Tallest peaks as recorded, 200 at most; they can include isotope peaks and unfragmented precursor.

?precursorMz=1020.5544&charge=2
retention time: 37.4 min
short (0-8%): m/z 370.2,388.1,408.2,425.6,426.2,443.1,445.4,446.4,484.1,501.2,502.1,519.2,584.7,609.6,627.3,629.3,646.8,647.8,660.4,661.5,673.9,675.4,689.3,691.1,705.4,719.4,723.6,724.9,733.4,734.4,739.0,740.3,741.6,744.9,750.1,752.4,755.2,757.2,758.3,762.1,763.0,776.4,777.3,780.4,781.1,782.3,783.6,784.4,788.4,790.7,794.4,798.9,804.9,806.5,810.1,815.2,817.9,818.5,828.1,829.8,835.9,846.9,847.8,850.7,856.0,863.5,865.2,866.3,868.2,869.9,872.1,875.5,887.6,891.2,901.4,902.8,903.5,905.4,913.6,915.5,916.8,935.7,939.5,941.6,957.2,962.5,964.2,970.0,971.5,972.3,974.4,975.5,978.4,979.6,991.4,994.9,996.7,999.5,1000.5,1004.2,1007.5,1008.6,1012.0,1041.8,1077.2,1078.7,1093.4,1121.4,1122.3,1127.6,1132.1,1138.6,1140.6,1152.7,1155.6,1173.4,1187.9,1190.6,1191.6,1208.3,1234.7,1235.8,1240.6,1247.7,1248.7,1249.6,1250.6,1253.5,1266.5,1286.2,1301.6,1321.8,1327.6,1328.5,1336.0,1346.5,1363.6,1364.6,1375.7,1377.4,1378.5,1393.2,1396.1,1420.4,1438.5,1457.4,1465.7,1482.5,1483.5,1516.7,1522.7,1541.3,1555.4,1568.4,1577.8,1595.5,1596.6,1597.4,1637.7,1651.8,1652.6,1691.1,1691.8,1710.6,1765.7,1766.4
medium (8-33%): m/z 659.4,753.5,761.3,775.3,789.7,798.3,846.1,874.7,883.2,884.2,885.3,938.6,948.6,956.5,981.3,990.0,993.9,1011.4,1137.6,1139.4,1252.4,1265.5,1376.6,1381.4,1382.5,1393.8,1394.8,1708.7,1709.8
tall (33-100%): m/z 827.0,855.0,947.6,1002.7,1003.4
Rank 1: GTNDMKQQHVIETLIGKK (99%)
Mods: none; Matched intensity: 44%; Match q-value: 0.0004; Organism: Homo sapiens; Order taken from the database: G1-D4
Matched peaks:
m/z 659.4: y6
m/z 788.4: y7
m/z 901.4: y8
m/z 1000.5: y9
m/z 1137.6: y10
m/z 1265.5: y11
m/z 1393.8: y12
m/z 761.3: y13^2
m/z 827.0: y14^2
m/z 388.1: b4
m/z 519.2: b5
m/z 775.3: b7
m/z 1139.4: b10
m/z 1252.4: b11
m/z 1381.4: b12
m/z 1482.5: b13
m/z 798.3: b14^2
m/z 1708.7: b15
m/z 855.0: b15^2
m/z 1765.7: b16
m/z 947.6: b17^2
m/z 1247.7: y11-H2O
m/z 1375.7: y12-H2O
m/z 1376.6: y12-NH3
m/z 502.1: b5-NH3
m/z 757.2: b7-H2O
m/z 885.3: b8-H2O
m/z 1121.4: b10-H2O
m/z 1363.6: b12-H2O
m/z 883.2: b16^2 or y8-H2O
m/z 1011.4: parent-H2O^2
m/z 660.4: y6 iso1
m/z 776.4: b7 iso1
m/z 1138.6: y10 iso1
m/z 1140.6: b10 iso1
m/z 1253.5: b11 iso1
m/z 1266.5: y11 iso1
m/z 1382.5: b12 iso1
m/z 1394.8: y12 iso1
m/z 1483.5: b13 iso1
m/z 1709.8: b15 iso1

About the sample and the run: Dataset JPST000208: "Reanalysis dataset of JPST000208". The sample was prepared from Homo sapiens. Experimental condition: material: cultured cells; health: colorectal cancer; mixed cell lines: SW480 (non-metastatic) and SW620 (metastatic). Proteolytic enzyme: trypsin. For these measurements the instrument was LTQ Orbitrap Velos. The fragment scans are low resolution (about ±0.5 m/z).